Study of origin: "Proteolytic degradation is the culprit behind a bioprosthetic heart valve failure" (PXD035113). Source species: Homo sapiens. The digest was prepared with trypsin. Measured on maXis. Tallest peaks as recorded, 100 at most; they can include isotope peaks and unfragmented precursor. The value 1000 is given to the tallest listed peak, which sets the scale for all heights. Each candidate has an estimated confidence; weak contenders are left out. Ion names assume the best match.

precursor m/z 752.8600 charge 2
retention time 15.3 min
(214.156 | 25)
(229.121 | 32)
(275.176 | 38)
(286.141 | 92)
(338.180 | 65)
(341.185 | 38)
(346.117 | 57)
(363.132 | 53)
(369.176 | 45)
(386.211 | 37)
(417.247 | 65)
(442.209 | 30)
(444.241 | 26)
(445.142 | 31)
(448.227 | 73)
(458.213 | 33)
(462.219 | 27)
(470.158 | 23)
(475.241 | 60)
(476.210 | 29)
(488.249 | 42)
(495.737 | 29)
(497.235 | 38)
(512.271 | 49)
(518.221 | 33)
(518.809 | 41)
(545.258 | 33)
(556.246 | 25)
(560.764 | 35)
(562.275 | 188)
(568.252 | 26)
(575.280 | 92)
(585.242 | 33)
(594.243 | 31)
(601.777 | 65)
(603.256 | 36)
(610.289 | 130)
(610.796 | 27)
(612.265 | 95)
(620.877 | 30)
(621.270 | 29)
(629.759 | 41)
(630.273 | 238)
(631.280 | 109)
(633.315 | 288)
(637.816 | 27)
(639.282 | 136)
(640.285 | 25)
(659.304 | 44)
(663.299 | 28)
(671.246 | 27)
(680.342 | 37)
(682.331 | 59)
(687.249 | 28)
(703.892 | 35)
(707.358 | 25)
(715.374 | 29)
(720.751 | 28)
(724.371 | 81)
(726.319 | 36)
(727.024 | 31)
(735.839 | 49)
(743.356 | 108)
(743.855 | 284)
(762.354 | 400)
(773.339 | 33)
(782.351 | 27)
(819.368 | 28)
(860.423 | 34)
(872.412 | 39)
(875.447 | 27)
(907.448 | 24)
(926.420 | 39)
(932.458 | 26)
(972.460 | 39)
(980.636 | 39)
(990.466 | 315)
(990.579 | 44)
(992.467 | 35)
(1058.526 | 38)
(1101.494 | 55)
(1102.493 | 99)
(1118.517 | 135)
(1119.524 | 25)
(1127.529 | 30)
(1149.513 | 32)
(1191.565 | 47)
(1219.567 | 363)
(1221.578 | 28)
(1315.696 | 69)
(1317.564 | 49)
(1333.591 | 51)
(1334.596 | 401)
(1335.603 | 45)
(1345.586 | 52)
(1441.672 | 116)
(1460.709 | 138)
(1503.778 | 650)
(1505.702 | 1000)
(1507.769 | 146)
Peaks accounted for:
* 338.180 = y2
* 475.241 = y3
* 562.275 = y4
* 633.315 = y5
* 762.354 = y6
* 875.447 = y7
* 990.466 = y8
* 495.737 = y8 2+
* 1118.517 = y9
* 1219.567 = y10
* 610.289 = y10 2+
* 1334.596 = y11
* 286.141 = b2
* 630.273 = b5
* 743.356 = b6
* 872.412 = b7
* 458.213 = y3-NH3
* 972.460 = y8-H2O
* 1101.494 = y9-NH3
* 601.777 = y10-NH3 2+
* 1317.564 = y11-NH3
* 369.176 = b3-H2O
* 497.235 = b4-H2O
* 612.265 = b5-H2O
* 926.420 = b8-NH3
* 1149.513 = b10-H2O
* 743.855 = prec-H2O 2+
* 610.796 = y10 2+ isotope
* 631.280 = b5 isotope
* 1119.524 = y9 isotope
* 1335.603 = y11 isotope
Likeliest peptide: (+57.02)-IDTQDIEASHYR
Probability correct: 0.80
Neutral mass: 1503.705 Da